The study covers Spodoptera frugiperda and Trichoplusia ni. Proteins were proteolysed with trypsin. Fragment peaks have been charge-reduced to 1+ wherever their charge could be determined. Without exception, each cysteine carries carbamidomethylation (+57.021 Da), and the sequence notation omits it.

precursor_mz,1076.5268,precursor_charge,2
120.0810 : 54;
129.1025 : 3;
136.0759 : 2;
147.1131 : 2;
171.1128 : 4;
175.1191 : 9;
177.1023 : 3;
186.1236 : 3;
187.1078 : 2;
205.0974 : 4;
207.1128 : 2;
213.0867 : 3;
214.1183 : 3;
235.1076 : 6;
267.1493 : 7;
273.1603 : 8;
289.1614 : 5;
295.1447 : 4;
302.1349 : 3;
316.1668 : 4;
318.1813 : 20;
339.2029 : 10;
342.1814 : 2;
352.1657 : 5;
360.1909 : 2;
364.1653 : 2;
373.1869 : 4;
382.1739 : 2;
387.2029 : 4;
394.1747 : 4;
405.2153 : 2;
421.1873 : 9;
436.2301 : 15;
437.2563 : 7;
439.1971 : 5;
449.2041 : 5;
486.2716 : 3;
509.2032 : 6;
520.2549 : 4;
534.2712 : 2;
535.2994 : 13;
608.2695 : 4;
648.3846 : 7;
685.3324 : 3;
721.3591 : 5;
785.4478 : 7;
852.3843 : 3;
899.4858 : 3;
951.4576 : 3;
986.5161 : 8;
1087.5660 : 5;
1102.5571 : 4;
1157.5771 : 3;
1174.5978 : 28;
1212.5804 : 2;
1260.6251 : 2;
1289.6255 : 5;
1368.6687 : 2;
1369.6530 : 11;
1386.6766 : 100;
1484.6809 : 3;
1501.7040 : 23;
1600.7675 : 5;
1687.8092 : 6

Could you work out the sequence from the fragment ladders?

The neutral mass is 2151.039 Da for the 2+ precursor at m/z 1076.5268.

Reading from the C-terminal end, the y series starts at water plus a proton (19.018):
y1 175.1191: +156.1013 = R
y2 289.1614: +114.0423 = N
y3 436.2301: +147.0687 = F
y4 535.2994: +99.0693 = V
y5 648.3846: +113.0852 = L/I
y6 785.4478: +137.0632 = H
y7 899.4858: +114.0380 = N
y8 986.5161: +87.0303 = S
y9 1087.5660: +101.0499 = T
y10 1174.5978: +87.0318 = S
y11 1289.6255: +115.0277 = D
y12 1386.6766: +97.0511 = P
y13 1501.7040: +115.0274 = D
y14 1600.7675: +99.0635 = V
y15 1687.8092: +87.0417 = S
Whole peptide (MH+) minus the last y ion: 464.24 = an unread stretch

b ladder, read from the N-terminal end, beginning with a proton (1.007):
b2 171.1128: +170.1055 = possibly A + V, or G + L/I
b3 318.1813: +147.0685 = F

b 318.1813 plus y 1687.8092 differs from the neutral mass plus two protons by 147.06 = F

Reading, N- to C-terminus: {170.1055}FFSVDPDSTSNHLVFNR (unresolved stretches are given as masses). Leu and Ile weigh the same, so both are written L.

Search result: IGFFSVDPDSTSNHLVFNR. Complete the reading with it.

Gap 170.1055 -> IG (170.106)
Total: 2151.039 Da calculated, 2151.039 Da from the precursor.

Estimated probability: 0.99
Peak identities:
* 120.0810 = immonium F
* 171.1128 = b2
* 175.1191 = y1
* 177.1023 = internal GF-CO
* 187.1078 = internal SV
* 205.0974 = internal GF
* 207.1128 = internal FS-CO
* 213.0867 = internal DP
* 235.1076 = internal FS
* 267.1493 = internal FF-CO
* 289.1614 = y2
* 295.1447 = internal FF
* 302.1349 = internal SVD
* 318.1813 = b3
* 352.1657 = internal GFF
* 364.1653 = internal FFS-H2O
* 382.1739 = internal FFS
* 436.2301 = y3
* 439.1971 = internal GFFS
* 449.2041 = internal FSVD
* 534.2712 = b5-H2O
* 535.2994 = y4
* 648.3846 = y5
* 685.3324 = y12-NH3 2+
* 785.4478 = y6
* 899.4858 = y7
* 986.5161 = y8
* 1087.5660 = y9
* 1157.5771 = y10-NH3
* 1174.5978 = y10
* 1289.6255 = y11
* 1368.6687 = y12-H2O
* 1369.6530 = y12-NH3
* 1386.6766 = y12
* 1484.6809 = y13-NH3
* 1501.7040 = y13
* 1600.7675 = y14
* 1687.8092 = y15